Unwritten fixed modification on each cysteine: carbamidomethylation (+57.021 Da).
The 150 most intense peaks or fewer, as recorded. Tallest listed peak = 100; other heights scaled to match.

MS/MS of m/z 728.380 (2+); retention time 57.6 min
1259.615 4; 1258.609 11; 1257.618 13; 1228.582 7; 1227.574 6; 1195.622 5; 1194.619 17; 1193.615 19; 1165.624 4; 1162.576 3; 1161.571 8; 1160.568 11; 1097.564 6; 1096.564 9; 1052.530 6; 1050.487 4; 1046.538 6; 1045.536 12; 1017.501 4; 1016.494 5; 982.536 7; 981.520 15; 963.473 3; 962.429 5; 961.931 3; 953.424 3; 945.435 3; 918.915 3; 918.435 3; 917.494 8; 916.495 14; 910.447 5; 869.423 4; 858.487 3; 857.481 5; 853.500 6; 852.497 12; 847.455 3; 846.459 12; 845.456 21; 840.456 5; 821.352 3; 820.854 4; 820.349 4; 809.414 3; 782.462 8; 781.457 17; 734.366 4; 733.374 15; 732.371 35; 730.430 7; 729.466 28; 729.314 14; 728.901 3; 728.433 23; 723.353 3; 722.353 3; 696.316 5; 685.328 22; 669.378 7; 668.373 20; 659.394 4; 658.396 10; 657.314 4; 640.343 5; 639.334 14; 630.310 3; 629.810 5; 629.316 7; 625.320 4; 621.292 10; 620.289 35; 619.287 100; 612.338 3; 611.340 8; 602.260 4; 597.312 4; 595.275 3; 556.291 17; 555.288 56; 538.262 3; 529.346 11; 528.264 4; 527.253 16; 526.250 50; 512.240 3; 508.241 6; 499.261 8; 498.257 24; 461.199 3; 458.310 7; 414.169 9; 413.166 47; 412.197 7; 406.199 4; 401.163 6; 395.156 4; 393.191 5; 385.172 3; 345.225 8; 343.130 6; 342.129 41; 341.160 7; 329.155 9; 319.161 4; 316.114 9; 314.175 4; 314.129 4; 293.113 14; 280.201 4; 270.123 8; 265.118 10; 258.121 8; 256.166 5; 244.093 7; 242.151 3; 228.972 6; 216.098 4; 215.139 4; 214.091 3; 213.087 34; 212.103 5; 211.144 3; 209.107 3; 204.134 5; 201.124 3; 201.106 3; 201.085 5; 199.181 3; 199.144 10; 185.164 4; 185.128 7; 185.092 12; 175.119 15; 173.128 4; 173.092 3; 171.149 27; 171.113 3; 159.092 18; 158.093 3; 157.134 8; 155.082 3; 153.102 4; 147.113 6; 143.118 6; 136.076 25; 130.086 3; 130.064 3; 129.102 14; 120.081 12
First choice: VVPDEALIPEAM(ox)R
Conf.: firm, 99%
Theoretical neutral mass: 1454.7439 Da | Explained intensity: 53% | Bonds covered: 9 of 12 | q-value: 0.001
Fragment annotation: 619.287 -> y_5; 555.288 -> y_5-CH4SO; 526.250 -> int. PDEAL; 413.166 -> int. PDEA; 342.129 -> int. PDE; 620.289 -> y_5 13C; 732.371 -> y_6; 171.149 -> a_2; 845.456 -> y_7; 668.373 -> y_6-CH4SO; 1193.615 -> y_11-CH4SO; 781.457 -> y_7-CH4SO; 556.291 -> y_5-CH4SO 13C; 1194.619 -> y_11-CH4SO 13C; 527.253 -> int. PDEAL 13C; 733.374 -> y_6 13C; 175.119 -> y_1; 639.334 -> int. PDEALI; 916.495 -> y_8; 1257.618 -> y_11; 846.459 -> y_7 13C; 1045.536 -> y_9; 852.497 -> y_8-CH4SO; 1160.568 -> y_10; 199.144 -> b_2; 621.292 -> y_5 13C2; 1096.564 -> y_10-CH4SO; 414.169 -> int. PDEA 13C; 316.114 -> int. DEA; 917.494 -> y_8 13C; 782.462 -> y_7-CH4SO 13C; 1161.571 -> y_10 13C; 669.378 -> y_6-CH4SO 13C; 629.316 -> y_11++; 853.500 -> y_8-CH4SO 13C; 1046.538 -> y_9 13C; 343.130 -> int. PDE 13C; 1097.564 -> y_10-CH4SO 13C; 640.343 -> int. PDEALI 13C; 393.191 -> y_3; 1195.622 -> y_11-CH4SO 13C2; 602.260 -> y_5-NH3; 597.312 -> y_11-CH4SO++; 1162.576 -> y_10 13C2; 158.093 -> y_1-NH3; 847.455 -> y_7 13C2

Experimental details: The sample: organism: Metallosphaera javensis and Candidatus Micrarchaeota ARM-1; material: whole cells; treatment: co-culture with symbiont ARM-1. The digestion used trypsin. Precursors were fragmented using HCD; instrument: Orbitrap Exploris 480.